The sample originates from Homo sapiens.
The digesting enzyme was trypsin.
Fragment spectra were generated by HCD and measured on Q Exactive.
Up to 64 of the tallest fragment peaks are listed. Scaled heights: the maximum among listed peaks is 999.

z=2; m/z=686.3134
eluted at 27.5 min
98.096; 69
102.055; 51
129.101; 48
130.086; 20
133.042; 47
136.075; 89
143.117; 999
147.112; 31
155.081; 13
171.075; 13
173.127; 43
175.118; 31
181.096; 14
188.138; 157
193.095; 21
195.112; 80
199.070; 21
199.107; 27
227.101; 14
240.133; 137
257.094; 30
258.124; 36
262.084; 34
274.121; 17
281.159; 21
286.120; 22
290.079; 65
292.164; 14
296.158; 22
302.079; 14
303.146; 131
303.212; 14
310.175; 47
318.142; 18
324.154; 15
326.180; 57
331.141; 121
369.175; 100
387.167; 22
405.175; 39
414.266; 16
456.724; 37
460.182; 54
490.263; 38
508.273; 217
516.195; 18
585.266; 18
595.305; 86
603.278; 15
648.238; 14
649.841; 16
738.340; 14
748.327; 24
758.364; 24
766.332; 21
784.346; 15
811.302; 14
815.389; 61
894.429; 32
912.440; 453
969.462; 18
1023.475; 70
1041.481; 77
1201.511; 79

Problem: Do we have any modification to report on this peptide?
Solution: Yes - carbamidomethylation on the N-terminus and carbamidomethylation on C2.

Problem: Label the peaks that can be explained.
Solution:
* 102.06 = E immonium
* 129.10 = y1-H2O
* 130.09 = y1-NH3
* 133.04 = C(cam) immonium
* 136.08 = Y immonium
* 143.12 = a1
* 147.11 = y1
* 155.08 = internal-PG
* 181.10 = internal-PT-H2O
* 199.11 = internal-PT
* 227.10 = internal-EP
* 262.08 = internal-C[Carbamidomethyl]E-CO
* 290.08 = internal-C[Carbamidomethyl]E
* 292.16 = y2-H2O
* 303.15 = a2
* 310.18 = y2
* 318.14 = internal-PGY
* 331.14 = b2
* 405.18 = internal-PGYS
* 456.72 = y8²⁺
* 460.18 = b3
* 490.26 = y4-H2O
* 508.27 = y4
* 595.31 = y5
* 758.36 = y6
* 815.39 = y7
* 894.43 = y8-H2O
* 912.44 = y8
* 1023.48 = y9-H2O
* 1041.48 = y9
* 1201.51 = y10

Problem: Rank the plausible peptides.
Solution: {"[Carbamidomethyl]-IC[Carbamidomethyl]EPGYSPTYK": "90%"}

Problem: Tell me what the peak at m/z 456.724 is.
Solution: At m/z 456.724: y8²⁺, corresponding to the last 8 residues (PGYSPTYK), charge 2+.

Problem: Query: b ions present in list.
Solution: b2 and b3.

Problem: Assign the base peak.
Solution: The signal at m/z 143.117 corresponds to a1, namely the first residue (I), charge 1+, minus CO.